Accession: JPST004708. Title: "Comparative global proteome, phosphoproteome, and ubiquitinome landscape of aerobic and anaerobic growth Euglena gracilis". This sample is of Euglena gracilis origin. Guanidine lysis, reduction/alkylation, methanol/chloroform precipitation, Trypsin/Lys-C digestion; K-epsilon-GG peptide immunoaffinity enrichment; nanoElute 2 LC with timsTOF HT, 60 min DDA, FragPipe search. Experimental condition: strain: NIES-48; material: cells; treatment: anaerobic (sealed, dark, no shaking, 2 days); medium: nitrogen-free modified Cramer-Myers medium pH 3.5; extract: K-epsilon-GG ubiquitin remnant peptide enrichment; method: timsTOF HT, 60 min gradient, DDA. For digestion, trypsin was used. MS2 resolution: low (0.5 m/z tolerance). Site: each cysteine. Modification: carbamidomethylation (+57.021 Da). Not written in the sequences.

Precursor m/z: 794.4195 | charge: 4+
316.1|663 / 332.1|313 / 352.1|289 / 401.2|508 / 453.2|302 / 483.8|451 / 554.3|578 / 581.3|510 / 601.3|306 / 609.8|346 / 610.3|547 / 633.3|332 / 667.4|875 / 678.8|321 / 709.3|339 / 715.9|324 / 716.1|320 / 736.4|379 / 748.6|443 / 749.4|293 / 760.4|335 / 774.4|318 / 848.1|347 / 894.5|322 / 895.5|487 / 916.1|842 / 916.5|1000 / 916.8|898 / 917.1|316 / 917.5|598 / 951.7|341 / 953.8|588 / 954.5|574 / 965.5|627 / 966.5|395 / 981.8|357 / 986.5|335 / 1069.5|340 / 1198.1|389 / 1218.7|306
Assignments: y4+ 554.3 | y5+ +I 667.4 | y7+ +NL 894.5 | y8+ +A 965.5 | y11+ +GPV 1218.7 | y14++ +TAQ 760.4 | b3+ +LAM(ox) 332.1 | b6+ +IGM 633.3 | y22++ or b23++ 1198.1 | y8+ isotope 966.5
Sequence: LAM(ox)IGMFGLEVQNHVTAQGPVANLIEHLR - tentative, 55% or LAMIGM(ox)FGLEVQNHVTAQGPVANLIEHLR - doubtful, 35%
The fragments leave the site open.
Observed mass: 3173.649 Da